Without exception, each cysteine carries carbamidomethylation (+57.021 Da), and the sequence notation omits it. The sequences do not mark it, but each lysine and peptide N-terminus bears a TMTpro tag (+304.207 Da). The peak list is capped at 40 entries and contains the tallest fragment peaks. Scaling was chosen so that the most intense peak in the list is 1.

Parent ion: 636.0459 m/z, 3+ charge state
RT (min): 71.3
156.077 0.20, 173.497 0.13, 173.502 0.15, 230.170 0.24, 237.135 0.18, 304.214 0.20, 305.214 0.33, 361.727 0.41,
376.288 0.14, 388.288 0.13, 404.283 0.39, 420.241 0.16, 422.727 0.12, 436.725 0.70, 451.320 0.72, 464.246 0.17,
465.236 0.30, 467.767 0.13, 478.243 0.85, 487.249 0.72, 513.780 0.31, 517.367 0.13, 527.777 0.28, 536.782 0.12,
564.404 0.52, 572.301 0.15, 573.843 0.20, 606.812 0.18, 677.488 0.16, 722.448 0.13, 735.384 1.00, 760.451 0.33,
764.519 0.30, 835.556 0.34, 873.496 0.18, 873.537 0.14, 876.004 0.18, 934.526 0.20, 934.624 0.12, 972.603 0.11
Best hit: VLQDLVPDDRK, 0.99
PTMs: only the fixed ones
Molecular formula: C72[13C]14H146N18[15N]4O25
Theoretical neutral mass: 1905.1181 Da
Precursor mass error: -1.1 ppm
Share of listed intensity explained: 31%
Backbone bonds with an ion: 8 of 10
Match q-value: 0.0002
Source protein: Zinc finger protein 512 (Zfp512, A0A8I6A0X6)
Residues: 369-379
Protein's organism: Rattus norvegicus
Peaks accounted for: y_1 +K (451.320), y_2^2 +R (304.214), y_3 +D (722.448), y_3^2 (361.727), y_5 +PD (934.526), y_5^2 (467.767), y_7^2 +LV (573.843), b_1 +V (404.283), b_2 +L (517.367), b_4 +QD (760.451), b_5 +L (873.537), b_6 +V (972.603), a_1 (376.288), cleaved tag (305.214)

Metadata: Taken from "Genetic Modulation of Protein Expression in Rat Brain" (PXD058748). Organism(s): Rattus norvegicus. The proteins underwent trypsin digestion. Acquired on Orbitrap Fusion with HCD.